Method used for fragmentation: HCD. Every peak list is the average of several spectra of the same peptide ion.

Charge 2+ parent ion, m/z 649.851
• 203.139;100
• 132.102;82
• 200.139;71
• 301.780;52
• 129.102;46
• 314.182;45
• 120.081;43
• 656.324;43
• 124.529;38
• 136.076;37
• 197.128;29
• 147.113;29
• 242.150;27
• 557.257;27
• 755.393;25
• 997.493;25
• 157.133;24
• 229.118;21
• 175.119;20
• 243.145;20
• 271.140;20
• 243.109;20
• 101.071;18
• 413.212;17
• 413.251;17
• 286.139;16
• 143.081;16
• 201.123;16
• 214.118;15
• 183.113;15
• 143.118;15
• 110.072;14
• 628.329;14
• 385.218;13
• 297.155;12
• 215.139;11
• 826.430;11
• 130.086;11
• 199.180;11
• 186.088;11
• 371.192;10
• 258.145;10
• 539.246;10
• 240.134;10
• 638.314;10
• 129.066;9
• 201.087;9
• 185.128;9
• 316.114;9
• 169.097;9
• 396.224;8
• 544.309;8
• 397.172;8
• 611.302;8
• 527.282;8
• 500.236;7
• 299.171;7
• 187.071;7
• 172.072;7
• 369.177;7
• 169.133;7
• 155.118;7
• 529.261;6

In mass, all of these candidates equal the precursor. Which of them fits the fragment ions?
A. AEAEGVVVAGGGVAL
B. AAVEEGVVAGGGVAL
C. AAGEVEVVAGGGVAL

AAVEEGVVAGGGVAL, labeled B.

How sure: very strong
Fragment matches: 203.139 [y(2)]; 132.102 [y(1)]; 656.324 [b(7)]; 242.150 [b(3)]; 557.257 [b(6)]; 755.393 [b(8)]; 997.493 [b(12)]; 271.140 [GGGV internal]; 243.109 [AGGG internal]; 286.139 [EGV internal]; 143.081 [b(2)]; 214.118 [GGV internal]; 628.329 [a(7)]; 826.430 [b(9)]; 186.088 [AGG internal]; 371.192 [b(4)]; 539.246 [b(6)-18]; 638.314 [b(7)-18]; 185.128 [y(2)-18]; 316.114 [EEG internal]; 544.309 [y(7)]; 500.236 [b(5)]; 172.072 [GGG internal]; 529.261 [a(6)]